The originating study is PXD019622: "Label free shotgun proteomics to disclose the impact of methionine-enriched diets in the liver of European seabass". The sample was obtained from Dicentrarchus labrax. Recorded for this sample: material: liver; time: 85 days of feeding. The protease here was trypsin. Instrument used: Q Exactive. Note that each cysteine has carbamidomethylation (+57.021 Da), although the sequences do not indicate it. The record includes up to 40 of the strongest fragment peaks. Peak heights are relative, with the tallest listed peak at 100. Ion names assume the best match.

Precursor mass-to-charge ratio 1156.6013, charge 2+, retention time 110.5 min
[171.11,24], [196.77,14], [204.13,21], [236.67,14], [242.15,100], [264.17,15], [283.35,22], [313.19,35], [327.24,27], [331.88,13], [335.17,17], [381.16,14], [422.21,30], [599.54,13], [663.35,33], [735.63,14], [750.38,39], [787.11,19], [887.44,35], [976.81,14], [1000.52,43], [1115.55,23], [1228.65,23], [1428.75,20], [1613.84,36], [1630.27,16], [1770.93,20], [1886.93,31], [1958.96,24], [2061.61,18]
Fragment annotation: 242.15: b3, 1000.52: y10, 750.38: y8, 1613.84: y17, 313.19: int. ALAG, 887.44: y9, 663.35: y7, 1886.93: y20, 422.21: y4, 171.11: b2, 1115.55: y11, 204.13: y2, 1428.75: y14, 335.17: y3
Rank 1: GLALAGSEGGASILDLHSGALSMGK
Assignment confidence: very strong
Mods: none; Formula: C98H166N28O34S; Precursor error: +1.7 ppm; Share of listed intensity explained: 64%; Cleavages seen: 13 of 24; Residues whose order the peaks leave open: G1-L2, L4-A5, G6-E8, G9-A11, S12-L14, G19-L21, G24-K25